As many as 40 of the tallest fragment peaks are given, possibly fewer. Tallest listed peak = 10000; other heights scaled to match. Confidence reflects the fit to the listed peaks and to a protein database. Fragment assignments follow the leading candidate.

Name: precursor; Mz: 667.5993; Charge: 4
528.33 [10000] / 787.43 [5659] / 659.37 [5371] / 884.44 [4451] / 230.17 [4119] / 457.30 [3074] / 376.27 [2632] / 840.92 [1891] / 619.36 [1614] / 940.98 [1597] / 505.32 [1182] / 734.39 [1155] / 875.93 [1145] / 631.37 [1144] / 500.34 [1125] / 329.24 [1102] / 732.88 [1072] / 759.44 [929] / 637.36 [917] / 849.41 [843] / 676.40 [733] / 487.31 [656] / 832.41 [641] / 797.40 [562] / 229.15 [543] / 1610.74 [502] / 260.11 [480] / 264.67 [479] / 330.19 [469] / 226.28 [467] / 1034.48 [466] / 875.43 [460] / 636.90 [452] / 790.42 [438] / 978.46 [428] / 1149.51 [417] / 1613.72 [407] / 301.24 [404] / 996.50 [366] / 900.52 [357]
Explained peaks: 376.27 is y1+ +K(+229.16), 505.32 is y2+ +E, 619.36 is y3+ +N, 734.39 is y4+ +D, 849.41 is y5+ +D, 978.46 is y6+ +E, 732.88 is y8++ +K(+229.16)E, 797.40 is y9++ +E, 840.92 is y10++ +S, 884.44 is y11++ +S, 940.98 is y12++ +I, 329.24 is b1+ +(+229.16)-V, 457.30 is b2+ +Q, 528.33 is b3+ +A, 659.37 is b4+ +M, 787.43 is b5+ +Q, 900.52 is b6+ +I, 487.31 is y2-H2O+, 832.41 is y10-NH3++, 875.43 is y11-H2O++, 875.93 is y11-NH3++, 996.50 is y13-NH3++, 301.24 is a1+, 500.34 is a3+, 759.44 is a5+, 260.11 is internal MQ, 230.17 is cleaved tag
Interpretation: (+229.16)-VQAMQISSEK(+229.16)EEDDNEK(+229.16)
Confidence: 99%
Calculated monoisotopic mass: 2666.3678 Da
Bond coverage: 15 of 16
From protein: Protein CDV3 homolog (CDV3, Q9UKY7)
Residues: 100-116
Observed mass: 2666.368 Da
Residues the ladder does not order: K10-E11

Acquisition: Species: Homo sapiens. Peptides were produced with trypsin as the protease. Spectra were acquired by HCD fragmentation; the instrument was Orbitrap Fusion.